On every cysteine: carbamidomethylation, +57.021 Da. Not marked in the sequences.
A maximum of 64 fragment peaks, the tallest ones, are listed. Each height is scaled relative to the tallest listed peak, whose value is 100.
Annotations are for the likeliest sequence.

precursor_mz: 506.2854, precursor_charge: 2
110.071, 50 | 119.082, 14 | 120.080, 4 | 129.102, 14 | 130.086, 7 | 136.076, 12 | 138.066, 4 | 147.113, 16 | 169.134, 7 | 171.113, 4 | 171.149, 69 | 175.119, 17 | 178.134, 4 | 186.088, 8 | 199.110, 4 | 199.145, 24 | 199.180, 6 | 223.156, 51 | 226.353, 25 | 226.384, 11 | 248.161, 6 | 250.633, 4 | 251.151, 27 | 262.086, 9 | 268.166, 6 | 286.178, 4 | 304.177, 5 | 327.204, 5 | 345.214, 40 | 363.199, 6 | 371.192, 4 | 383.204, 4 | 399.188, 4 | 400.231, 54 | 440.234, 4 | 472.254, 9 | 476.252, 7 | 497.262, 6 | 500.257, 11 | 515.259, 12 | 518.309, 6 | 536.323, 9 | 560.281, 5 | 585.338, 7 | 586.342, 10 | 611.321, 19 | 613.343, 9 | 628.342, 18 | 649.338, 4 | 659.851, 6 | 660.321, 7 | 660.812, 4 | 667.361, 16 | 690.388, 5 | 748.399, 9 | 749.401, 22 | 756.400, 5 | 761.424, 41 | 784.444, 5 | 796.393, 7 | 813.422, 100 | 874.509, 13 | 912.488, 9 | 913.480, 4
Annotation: 171.149: a(2), 175.119: y(1), 199.145: b(2), 383.204: y(3)-NH3, 400.231: y(3), 515.259: y(4), 611.321: y(5)-NH3, 628.342: y(5), 756.400: y(6), 796.393: y(7)-NH3, 813.422: y(7), 912.488: y(8)
Ranked matches:
1) VVGQLDPQR, probability 99%
Modified residues: none
Elemental formula: C43H74N14O14
Calculated mass: 1010.5509 Da
Mass error: +5.3 ppm
Explained intensity: 37%
Cleavages seen: 7 of 8
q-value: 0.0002

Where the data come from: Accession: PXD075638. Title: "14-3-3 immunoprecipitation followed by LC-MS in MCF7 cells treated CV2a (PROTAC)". Species of origin: Homo sapiens. The sample: strain: MCF7; material: cells; extract: pan-14-3-3 immunoprecipitation. Digest: trypsin. Acquired on Orbitrap Exploris 480 with HCD.